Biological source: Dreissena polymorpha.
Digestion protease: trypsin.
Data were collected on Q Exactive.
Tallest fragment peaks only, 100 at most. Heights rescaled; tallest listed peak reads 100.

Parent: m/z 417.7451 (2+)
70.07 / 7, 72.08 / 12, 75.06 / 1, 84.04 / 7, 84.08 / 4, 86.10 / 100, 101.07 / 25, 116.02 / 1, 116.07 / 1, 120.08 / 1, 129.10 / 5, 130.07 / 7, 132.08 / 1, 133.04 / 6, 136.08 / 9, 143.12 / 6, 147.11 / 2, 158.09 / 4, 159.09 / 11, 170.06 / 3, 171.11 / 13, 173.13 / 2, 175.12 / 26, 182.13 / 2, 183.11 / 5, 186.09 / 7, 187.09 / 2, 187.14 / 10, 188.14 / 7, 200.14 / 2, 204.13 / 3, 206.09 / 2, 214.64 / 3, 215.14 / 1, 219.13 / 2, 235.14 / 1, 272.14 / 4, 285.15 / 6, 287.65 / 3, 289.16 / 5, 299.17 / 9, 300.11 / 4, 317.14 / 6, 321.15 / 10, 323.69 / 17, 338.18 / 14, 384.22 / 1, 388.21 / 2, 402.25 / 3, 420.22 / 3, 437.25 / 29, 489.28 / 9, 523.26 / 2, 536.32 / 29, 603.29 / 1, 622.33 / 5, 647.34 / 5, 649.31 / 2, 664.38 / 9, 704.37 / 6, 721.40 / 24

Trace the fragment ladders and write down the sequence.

The precursor at m/z 417.7451 with charge 2+ has a neutral mass of 833.476 Da.

y ions read from the C-terminal end; the starting point is water plus a proton (19.018):
y1 175.12: +156.10 = R
y2 338.18: +163.06 = Y
y3 437.25: +99.07 = V
y4 536.32: +99.07 = V
y5 664.38: +128.06 = Q
y6 721.40: +57.02 = G
Mass difference, last y ion to MH+: 113.08 = L/I

b ions read from the N-terminal end; the starting point is a proton (1.007):
b2 171.11: +170.10 = maybe A + V, or G + L/I; order not shown
b3 299.17: +128.06 = Q

Peptide match LGQVVYR; calc. mass 833.476 Da. Caveat: nothing in these steps tells L from I.

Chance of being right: 0.99
Identified fragments: 86.10 = immonium L/I; 437.25 = y3; 536.32 = y4; 175.12 = y1; 101.07 = immonium Q; 721.40 = y6; 338.18 = y2; 171.11 = b2; 72.08 = immonium V; 321.15 = y2-NH3; 664.38 = y5; 299.17 = b3; 136.08 = immonium Y; 84.04 = immonium Q-NH3; 186.09 = internal GQ; 285.15 = internal GQV; 143.12 = a2; 704.37 = y6-NH3; 158.09 = y1-NH3; 420.22 = y3-NH3; 384.22 = internal GQVV